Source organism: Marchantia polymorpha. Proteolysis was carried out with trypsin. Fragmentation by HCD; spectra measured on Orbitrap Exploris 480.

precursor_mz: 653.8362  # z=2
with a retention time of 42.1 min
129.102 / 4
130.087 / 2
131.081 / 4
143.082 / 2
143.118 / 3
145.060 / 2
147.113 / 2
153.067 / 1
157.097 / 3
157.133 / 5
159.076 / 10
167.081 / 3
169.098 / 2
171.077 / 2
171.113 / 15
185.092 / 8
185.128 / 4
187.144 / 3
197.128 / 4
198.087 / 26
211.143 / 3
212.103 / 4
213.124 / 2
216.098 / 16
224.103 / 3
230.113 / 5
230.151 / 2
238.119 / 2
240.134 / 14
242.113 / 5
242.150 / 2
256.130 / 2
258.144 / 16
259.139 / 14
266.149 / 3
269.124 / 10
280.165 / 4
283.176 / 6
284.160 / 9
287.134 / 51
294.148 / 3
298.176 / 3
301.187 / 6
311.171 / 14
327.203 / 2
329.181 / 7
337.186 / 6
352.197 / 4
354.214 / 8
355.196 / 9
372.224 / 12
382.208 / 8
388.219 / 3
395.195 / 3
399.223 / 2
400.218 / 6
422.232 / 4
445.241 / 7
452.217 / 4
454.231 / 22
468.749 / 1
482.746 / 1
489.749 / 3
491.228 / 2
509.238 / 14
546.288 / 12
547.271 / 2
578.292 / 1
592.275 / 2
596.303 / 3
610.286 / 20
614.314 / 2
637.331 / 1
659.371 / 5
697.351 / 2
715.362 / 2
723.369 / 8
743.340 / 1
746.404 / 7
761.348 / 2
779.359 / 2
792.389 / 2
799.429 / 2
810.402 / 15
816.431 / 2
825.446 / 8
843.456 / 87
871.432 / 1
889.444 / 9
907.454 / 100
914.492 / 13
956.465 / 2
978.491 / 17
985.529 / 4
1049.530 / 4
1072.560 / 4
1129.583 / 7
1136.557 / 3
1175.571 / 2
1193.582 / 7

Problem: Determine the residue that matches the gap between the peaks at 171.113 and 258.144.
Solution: Measured gap 87.031 versus residue mass 87.032: a match to serine (S).

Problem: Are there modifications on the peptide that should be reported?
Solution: Yes. Modification list: oxidation on M13.

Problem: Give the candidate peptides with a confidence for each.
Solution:
  IGSAAPSITGGTM[+15.9949]K, probability 99%

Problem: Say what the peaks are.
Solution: 129.102 (y1-18) | 130.087 (y1-17) | 131.081 (internal-SA-28) | 143.082 (internal-AA) | 143.118 (a2) | 145.060 (internal-GS) | 147.113 (y1) | 157.097 (internal-PS-28) | 159.076 (internal-SA) | 167.081 (internal-PS-18) | 169.098 (internal-AP) | 171.113 (b2) | 185.092 (internal-PS) | 198.087 (internal-GSA-18) | 212.103 (internal-SAA-18) | 216.098 (internal-GSA) | 230.113 (internal-SAA) | 230.151 (a3) | 238.119 (internal-APS-18) | 240.134 (b3-18) | 256.130 (internal-APS) | 258.144 (b3) | 280.165 (internal-PSI-18) | 287.134 (internal-GSAA) | 294.148 (y2) | 298.176 (internal-PSI) | 301.187 (a4) | 311.171 (b4-18) | 329.181 (b4) | 372.224 (a5) | 382.208 (b5-18) | 388.219 (y4-64) | 395.195 (y3) | 399.223 (internal-PSIT) | 400.218 (b5) | 422.232 (y9-64(2+)) | 445.241 (y5-64) | 452.217 (y4) | 454.231 (y9(2+)) | 489.749 (y10(2+)) | 491.228 (y5-18) | 509.238 (y5) | 546.288 (y6-64) | 592.275 (y6-18) | 610.286 (y6) | 659.371 (y7-64) | 723.369 (y7) | 746.404 (y8-64) | 792.389 (y8-18) | 810.402 (y8) | 843.456 (y9-64) | 889.444 (y9-18) | 907.454 (y9) | 914.492 (y10-64) | 978.491 (y10) | 985.529 (y11-64) | 1049.530 (y11) | 1072.560 (y12-64) | 1129.583 (y13-64) | 1136.557 (y12) | 1175.571 (y13-18) | 1193.582 (y13)